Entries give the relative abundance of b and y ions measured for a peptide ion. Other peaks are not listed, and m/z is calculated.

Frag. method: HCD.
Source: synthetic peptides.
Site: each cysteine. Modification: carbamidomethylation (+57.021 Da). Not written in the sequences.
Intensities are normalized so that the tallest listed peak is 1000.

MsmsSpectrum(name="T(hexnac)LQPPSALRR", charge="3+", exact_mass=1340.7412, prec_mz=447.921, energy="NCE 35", peakList={
    175.119: (280, "y1+"),
    350.217: (290, "y6++"),
    398.743: (1000, "y7++"),
    462.772: (130, "y8++"),
    519.314: (70, "y9++"),
    602.373: (40, "y5+"),
    699.426: (240, "y6+"),
    796.479: (480, "y7+"),
    924.537: (20, "y8+")
})

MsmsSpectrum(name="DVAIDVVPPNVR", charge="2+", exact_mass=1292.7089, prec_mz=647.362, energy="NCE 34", peakList={
    175.119: (120, "y1+"),
    215.103: (510, "b2+"),
    274.187: (20, "y2+"),
    286.140: (660, "b3+"),
    399.224: (140, "b4+"),
    485.283: (40, "y4+"),
    514.251: (110, "b5+"),
    582.336: (1000, "y5+"),
    613.319: (80, "b6+"),
    681.404: (340, "y6+"),
    780.473: (170, "y7+"),
    895.500: (400, "y8+"),
    1008.584: (80, "y9+"),
    1079.621: (30, "y10+")
})

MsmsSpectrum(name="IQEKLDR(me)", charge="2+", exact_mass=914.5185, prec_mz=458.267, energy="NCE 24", peakList={
    189.135: (140, "y1+"),
    242.150: (390, "b2+"),
    304.162: (60, "y2+"),
    337.695: (40, "y5++"),
    371.193: (70, "b3+"),
    401.725: (430, "y6++"),
    417.246: (130, "y3+"),
    545.341: (220, "y4+"),
    612.372: (10, "b5+"),
    674.383: (1000, "y5+"),
    727.398: (70, "b6+"),
    802.442: (110, "y6+")
})

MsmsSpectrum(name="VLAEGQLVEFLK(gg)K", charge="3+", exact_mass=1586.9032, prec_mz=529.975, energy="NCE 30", peakList={
    147.113: (120, "y1+"),
    213.160: (370, "b2+"),
    284.197: (70, "b3+"),
    389.251: (290, "y2+"),
    413.239: (60, "b4+"),
    439.261: (30, "y6++"),
    470.261: (30, "b5+"),
    502.335: (280, "y3+"),
    559.832: (40, "y8++"),
    588.343: (50, "y9++"),
    598.320: (390, "b6+"),
    649.403: (510, "y4+"),
    688.383: (180, "y11++"),
    711.404: (310, "b7+"),
    744.925: (70, "y12++"),
    778.446: (1000, "y5+"),
    810.472: (30, "b8+"),
    877.514: (480, "y6+"),
    939.515: (30, "b9+"),
    990.598: (230, "y7+"),
    1175.678: (80, "y9+")
})

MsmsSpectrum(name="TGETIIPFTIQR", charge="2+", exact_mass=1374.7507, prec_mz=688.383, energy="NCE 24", peakList={
    159.076: (30, "b2+"),
    288.119: (80, "b3+"),
    381.219: (10, "y6++"),
    389.167: (80, "b4+"),
    502.251: (200, "b5+"),
    517.309: (10, "y4+"),
    615.335: (170, "b6+"),
    664.378: (10, "y5+"),
    761.430: (1000, "y6+"),
    874.515: (370, "y7+"),
    987.599: (90, "y8+"),
    1088.646: (60, "y9+")
})

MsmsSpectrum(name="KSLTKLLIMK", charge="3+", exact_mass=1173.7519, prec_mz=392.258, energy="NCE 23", peakList={
    147.113: (342, "y1+"),
    252.664: (26, "y4++"),
    278.153: (237, "y2+"),
    309.206: (132, "y5++"),
    336.226: (105, "b6++"),
    373.254: (26, "y6++"),
    391.237: (342, "y3+"),
    392.768: (132, "b7++"),
    423.778: (79, "y7++"),
    430.266: (105, "b4+"),
    449.310: (53, "b8++"),
    480.320: (132, "y8++"),
    504.321: (500, "y4+"),
    514.830: (105, "b9++"),
    523.836: (1000, "y9++"),
    558.361: (211, "b5+"),
    617.405: (263, "y5+"),
    671.445: (53, "b6+"),
    745.500: (53, "y6+"),
    846.548: (79, "y7+")
})